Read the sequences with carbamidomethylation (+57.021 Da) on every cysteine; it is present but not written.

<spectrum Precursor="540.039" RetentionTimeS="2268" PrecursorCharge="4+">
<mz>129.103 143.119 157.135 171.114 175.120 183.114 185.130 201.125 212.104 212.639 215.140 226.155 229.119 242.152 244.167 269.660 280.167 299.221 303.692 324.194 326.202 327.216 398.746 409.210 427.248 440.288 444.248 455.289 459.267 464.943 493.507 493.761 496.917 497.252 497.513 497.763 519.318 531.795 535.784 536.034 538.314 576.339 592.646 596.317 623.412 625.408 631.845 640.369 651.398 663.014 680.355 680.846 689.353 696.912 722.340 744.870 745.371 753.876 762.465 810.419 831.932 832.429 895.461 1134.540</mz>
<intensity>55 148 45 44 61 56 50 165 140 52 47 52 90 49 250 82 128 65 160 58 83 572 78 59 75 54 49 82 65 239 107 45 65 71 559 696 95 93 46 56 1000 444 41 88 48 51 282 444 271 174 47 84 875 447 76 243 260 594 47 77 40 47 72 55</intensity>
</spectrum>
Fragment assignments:
- y2 +PK, 244.167
- y4 +PV, 440.288
- y6 +GK, 625.408
- y7 +H, 762.465
- y9++ +NW, 531.795
- y10++ +E, 596.317
- y11++ +A, 631.845
- y12++ +D, 689.353
- y13++ +E, 753.876
- y14++ +I, 810.419
- b3 +RGI, 327.216
- b4++ +P, 212.639
- b5 +N, 538.314
- b5++, 269.660
- b6 +I, 651.398
- b6++, 326.202
- b8 +ED, 895.461
- y1-H2O, 129.103
- y2-H2O, 226.155
- y12-H2O++, 680.355
- y12-NH3++, 680.846
- y13-H2O++, 744.870
- a3, 299.221
- precursor-NH3++++, 535.784
- internal-GI-CO, 143.119
- internal-GI, 171.114
- internal-PN, 212.104
- precursor-NH3++++ isotope, 536.034
- y13-H2O++ isotope, 745.371
Best candidate: RGIPNIEDAENWHGKPVPK (99%)
Modifications: none | Molecular formula: C96H149N29O28 | Bond coverage: 12 of 18 | Organism: Homo sapiens | Order not shown by the fragments: R1-I3, N11-W12, G14-K15, P16-V17, P18-K19

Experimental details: organism=Homo sapiens. The spectra were recorded with HCD fragmentation.